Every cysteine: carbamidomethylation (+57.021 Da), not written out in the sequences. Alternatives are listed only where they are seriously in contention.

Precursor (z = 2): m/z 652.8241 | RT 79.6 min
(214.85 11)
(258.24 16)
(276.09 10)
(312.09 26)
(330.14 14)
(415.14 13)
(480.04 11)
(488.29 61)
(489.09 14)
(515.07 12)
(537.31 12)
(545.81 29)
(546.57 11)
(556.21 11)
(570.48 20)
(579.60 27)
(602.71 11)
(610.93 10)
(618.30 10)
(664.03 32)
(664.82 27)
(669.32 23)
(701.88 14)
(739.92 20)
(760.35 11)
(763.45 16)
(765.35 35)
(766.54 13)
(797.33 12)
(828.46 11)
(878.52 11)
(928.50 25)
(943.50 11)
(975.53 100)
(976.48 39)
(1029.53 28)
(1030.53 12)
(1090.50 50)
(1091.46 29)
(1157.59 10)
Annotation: 276.09 = y2; 765.35 = y6; 878.52 = y7; 975.53 = y8; 488.29 = y8++; 1090.50 = y9; 545.81 = y9++; 330.14 = b3; 669.32 = b6; 797.33 = b7; 928.50 = b8; 1029.53 = b9; 1157.59 = b10; 618.30 = y5-H2O; 312.09 = b3-H2O; 766.54 = y6 M+1; 976.48 = y8 M+1; 1030.53 = b9 M+1; 1091.46 = y9 M+1
Ranking:
1) ITDPLEKMTQE | 0.99
Modified residues: none | Calculated mass: 1303.6330 Da | Precursor error: +0.5 ppm | Matched intensity: 63% | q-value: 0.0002 | Protein match: Cytochrome b-c1 complex subunit 6 (qcr6, O42932) | Protein's organism: Schizosaccharomyces pombe | Precursor neutral mass: 1303.634 Da | Order not shown by the fragments: I1-T2

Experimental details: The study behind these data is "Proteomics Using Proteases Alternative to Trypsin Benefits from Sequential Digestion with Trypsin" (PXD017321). Biological source: Schizosaccharomyces pombe OY26. The sample: strain: oy26; material: whole cell lysate; extract: in-gel digest with GluC. Digestion was done with Glu-C. Mass spectrometer LTQ Orbitrap Elite, fragmentation CID. Expect fragment mass errors of up to 0.5 m/z.